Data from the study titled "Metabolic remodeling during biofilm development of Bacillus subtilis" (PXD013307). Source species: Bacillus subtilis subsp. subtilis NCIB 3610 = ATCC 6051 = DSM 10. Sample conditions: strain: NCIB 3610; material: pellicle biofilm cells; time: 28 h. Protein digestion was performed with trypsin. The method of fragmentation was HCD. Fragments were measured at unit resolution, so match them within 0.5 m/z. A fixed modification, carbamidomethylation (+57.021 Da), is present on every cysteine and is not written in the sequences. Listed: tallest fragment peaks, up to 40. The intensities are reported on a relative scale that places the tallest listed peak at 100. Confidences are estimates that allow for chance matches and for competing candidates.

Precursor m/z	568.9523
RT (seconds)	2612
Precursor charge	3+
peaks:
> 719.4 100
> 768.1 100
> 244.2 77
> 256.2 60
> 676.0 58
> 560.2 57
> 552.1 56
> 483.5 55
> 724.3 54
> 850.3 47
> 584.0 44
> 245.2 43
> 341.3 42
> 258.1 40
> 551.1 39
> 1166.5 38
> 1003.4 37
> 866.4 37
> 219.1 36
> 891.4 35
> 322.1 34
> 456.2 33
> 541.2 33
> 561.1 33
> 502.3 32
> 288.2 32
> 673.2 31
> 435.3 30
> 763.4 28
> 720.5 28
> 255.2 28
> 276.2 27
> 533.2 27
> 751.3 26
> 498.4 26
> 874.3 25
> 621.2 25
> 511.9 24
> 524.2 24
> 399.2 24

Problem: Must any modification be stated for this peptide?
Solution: No reportable modification.

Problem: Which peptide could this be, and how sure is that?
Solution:
1. AVSPAIYHDFAAWEK (99%)

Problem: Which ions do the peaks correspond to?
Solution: 276.2 -> y2 +EK, 533.2 -> y4 +AW, 751.3 -> y6 +FA, 866.4 -> y7 +D, 1003.4 -> y8 +H, 502.3 -> y8²⁺, 1166.5 -> y9 +Y, 584.0 -> y9²⁺, 676.0 -> y11²⁺ +AI, 724.3 -> y12²⁺ +P, 483.5 -> y12³⁺, 768.1 -> y13²⁺ +S, 258.1 -> b3 +AVS, 551.1 -> b10²⁺